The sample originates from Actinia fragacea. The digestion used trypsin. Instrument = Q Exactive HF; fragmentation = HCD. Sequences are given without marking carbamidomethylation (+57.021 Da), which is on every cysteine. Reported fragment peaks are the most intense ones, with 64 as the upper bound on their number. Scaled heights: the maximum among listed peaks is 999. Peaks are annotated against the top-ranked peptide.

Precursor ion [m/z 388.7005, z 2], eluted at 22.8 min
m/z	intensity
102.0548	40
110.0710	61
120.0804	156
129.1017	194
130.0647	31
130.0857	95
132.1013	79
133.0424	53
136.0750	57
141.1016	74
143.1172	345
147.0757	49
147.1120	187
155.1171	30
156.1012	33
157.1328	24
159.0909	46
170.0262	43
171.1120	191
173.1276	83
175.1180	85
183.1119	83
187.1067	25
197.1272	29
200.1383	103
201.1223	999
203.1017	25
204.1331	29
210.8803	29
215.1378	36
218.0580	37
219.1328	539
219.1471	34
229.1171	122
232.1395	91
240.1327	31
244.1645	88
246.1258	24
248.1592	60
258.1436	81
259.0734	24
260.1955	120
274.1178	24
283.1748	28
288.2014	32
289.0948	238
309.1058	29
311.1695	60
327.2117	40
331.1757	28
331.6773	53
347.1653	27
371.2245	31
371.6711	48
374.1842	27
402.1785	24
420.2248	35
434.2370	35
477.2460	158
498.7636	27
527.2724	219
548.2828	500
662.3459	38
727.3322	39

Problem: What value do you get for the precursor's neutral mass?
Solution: 775.386 Da, calculated as (m/z − 1.00728) × 2.

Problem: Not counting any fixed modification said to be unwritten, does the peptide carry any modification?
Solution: No, none to report.

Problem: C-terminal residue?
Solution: K, lysine.

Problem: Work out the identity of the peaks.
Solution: a2 (201.1223), y5 (548.2828), internal AGC (289.0948), y1-H2O (129.1017), y1 (147.1120), y4 (477.2460), b2 (229.1171), y2 (260.1955), y1-NH3 (130.0857), imm. C(cam) (133.0424), y3 (420.2248), internal LAGC (402.1785)

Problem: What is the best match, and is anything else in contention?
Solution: DLAGCIK [99%]